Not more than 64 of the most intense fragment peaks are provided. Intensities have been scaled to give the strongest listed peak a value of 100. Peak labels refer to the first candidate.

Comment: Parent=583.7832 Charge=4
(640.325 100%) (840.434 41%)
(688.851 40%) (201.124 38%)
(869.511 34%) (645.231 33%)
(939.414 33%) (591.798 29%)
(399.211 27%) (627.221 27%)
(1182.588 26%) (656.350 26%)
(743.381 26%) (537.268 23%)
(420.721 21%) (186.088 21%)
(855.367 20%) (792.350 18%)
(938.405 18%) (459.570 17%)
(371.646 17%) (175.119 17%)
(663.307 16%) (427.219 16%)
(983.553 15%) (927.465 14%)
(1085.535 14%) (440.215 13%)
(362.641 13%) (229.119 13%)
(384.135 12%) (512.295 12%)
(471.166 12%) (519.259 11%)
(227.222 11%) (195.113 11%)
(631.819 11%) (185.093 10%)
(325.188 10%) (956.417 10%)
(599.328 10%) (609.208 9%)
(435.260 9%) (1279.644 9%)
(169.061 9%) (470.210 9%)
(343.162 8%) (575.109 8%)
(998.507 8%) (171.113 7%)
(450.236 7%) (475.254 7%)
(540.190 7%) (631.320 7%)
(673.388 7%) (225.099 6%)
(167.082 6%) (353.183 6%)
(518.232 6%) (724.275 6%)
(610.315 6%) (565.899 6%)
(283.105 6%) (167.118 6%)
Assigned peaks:
640.325,y13^2
840.434,y8
688.851,y14^2
201.124,internal SL
645.231,b6
591.798,y12^2
399.211,y3
627.221,b6-H2O
1182.588,y12
656.350,y6
743.381,y7
537.268,internal PPPSAS
420.721,y8^2
855.367,b8
938.405,b9-H2O
459.570,y14^3
371.646,b7^2
175.119,y1
427.219,y13^3
927.465,y9
1085.535,y11
440.215,internal PPSAS
362.641,b7-H2O^2
384.135,b3
512.295,y4
471.166,b4
195.113,internal PP
185.093,internal SP
956.417,b9
599.328,y5
1279.644,y13
343.162,internal PSAS
998.507,y10
450.236,internal PPPSA
540.190,b5-H2O
631.320,y13-H2O^2
225.099,internal HS
167.082,internal SP-H2O
353.183,internal PPSA
518.232,b10-H2O^2
724.275,b7-H2O
167.118,internal PP-CO
Peptide call: MDHSSSPLTPPPSASPSGSLSHR
Estimated probability: 0.99
Alternative assignments: n/a
Monoisotopic mass: 2331.0914 Da
Mass error: +5.3 ppm
Explained intensity: 74%
Cleavages seen: 18 of 22
Order taken from the database: M1-H3, S21-H22

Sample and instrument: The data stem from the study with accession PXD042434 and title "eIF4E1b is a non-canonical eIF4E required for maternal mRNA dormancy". Sample source (organism): Danio rerio. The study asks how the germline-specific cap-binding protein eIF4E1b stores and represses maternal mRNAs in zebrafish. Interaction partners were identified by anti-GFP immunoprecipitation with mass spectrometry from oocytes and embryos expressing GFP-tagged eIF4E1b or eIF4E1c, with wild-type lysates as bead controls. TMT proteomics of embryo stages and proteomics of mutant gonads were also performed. Digestion protease: trypsin. Peptide fragmentation: HCD.